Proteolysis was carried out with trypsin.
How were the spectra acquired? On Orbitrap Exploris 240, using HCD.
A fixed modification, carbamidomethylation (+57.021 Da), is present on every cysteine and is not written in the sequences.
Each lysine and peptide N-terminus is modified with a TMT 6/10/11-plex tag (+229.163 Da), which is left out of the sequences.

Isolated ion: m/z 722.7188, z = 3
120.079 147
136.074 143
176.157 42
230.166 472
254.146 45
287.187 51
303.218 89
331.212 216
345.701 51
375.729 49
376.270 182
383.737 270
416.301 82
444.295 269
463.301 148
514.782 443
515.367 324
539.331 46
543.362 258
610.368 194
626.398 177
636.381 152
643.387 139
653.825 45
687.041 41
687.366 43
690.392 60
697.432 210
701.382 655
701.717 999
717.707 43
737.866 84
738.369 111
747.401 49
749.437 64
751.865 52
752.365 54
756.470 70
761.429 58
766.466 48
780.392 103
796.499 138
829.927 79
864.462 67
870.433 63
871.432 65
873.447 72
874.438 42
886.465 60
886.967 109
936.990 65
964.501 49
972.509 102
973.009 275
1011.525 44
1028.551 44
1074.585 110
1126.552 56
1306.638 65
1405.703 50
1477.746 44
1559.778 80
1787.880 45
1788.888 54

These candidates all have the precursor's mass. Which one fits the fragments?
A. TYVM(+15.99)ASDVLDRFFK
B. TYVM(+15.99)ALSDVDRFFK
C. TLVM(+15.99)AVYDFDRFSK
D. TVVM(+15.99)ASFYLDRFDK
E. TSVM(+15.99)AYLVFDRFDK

Final answer: C, TLVM(+15.99)AVYDFDRFSK. Matched b and y ions by option: 2 for A, 4 for B, 14 for C, 2 for D and 3 for E.

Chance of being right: 99%
Annotation: 701.717 is p-64^3 13C, 701.382 is p-64^3, 230.166 is whole tag, 514.782 is y6^2, 515.367 is a3, 383.737 is y4^2, 444.295 is b2, 543.362 is b3, 331.212 is b1, 697.432 is b5-64, 610.368 is y3, 376.270 is y1, 626.398 is b4-64, 463.301 is y2, 120.079 is imm(F), 136.074 is imm(Y), 796.499 is b6-64, 1074.585 is b8-64, 303.218 is a1, 416.301 is a2, 1559.778 is y11-64, 864.462 is y5-17, 1306.638 is y8, 749.437 is y4-17, 690.392 is b4, 761.429 is b5, 1126.552 is y7-17, 1405.703 is y9, 766.466 is y4, 653.825 is y8^2, 1028.551 is y6, 1011.525 is y6-17